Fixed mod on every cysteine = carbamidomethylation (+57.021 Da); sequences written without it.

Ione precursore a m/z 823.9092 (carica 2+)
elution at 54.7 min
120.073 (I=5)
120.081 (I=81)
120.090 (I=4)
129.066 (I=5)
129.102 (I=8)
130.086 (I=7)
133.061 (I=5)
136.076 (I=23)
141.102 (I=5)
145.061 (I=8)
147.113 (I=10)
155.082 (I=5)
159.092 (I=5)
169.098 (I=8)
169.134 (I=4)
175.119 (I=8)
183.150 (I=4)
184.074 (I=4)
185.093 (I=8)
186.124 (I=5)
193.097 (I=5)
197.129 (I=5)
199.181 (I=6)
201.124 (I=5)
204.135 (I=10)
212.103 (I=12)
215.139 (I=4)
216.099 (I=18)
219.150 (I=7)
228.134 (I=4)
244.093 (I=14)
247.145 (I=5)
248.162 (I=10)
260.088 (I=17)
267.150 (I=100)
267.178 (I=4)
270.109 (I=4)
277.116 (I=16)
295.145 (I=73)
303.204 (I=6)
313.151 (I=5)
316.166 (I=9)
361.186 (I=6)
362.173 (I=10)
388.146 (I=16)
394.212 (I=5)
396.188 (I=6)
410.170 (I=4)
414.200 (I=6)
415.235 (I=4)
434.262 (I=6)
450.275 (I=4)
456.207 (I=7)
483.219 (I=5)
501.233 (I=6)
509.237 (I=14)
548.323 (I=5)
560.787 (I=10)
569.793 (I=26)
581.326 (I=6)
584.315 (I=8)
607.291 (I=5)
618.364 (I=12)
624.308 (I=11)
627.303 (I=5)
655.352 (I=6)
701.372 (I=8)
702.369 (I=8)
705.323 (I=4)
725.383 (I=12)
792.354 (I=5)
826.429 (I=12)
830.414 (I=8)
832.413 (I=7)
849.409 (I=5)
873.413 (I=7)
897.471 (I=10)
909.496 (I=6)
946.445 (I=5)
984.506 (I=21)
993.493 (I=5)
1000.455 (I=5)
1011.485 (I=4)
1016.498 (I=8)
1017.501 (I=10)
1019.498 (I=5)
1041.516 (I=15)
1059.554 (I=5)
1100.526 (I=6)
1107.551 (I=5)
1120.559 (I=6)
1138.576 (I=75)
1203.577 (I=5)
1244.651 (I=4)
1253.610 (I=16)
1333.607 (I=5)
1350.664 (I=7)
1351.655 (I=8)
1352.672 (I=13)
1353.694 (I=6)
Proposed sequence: FFVDPGSATGSFSVTK [99%]
Calculated monoisotopic mass: 1645.7988 Da | Share of listed intensity explained: 57% | Bond coverage: 12 of 15 | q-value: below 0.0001 | Neutral mass: 1645.804 Da | Order taken from the database: G10-S11, S13-V14
Fragment ions: 267.150 [a2]; 120.081 [immonium F]; 1138.576 [y12]; 295.145 [b2]; 569.793 [y12^2]; 984.506 [y10]; 216.099 [internal GSA]; 1253.610 [y13]; 1041.516 [y11]; 509.237 [b4]; 1352.672 [y14]; 826.429 [y8]; 725.383 [y7]; 147.113 [y1]; 362.173 [internal FVD]; 248.162 [y2]; 560.787 [y12-18^2]; 897.471 [y9]; 129.102 [y1-18]; 145.061 [internal GS]; 130.086 [y1-17]; 219.150 [internal FV-28]; 581.326 [y5]; 1120.559 [y12-18]; 414.200 [internal PGSAT]; 434.262 [y4]; 201.124 [internal VT]; 313.151 [internal PGSA]; 627.303 [y13^2]; 394.212 [b3]; 155.082 [internal PG]; 247.145 [internal FV]; 270.109 [internal DPG]

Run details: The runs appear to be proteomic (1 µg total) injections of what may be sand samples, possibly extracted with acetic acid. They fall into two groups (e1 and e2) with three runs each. Proteins were cut into peptides with trypsin. Ions fragmented via HCD.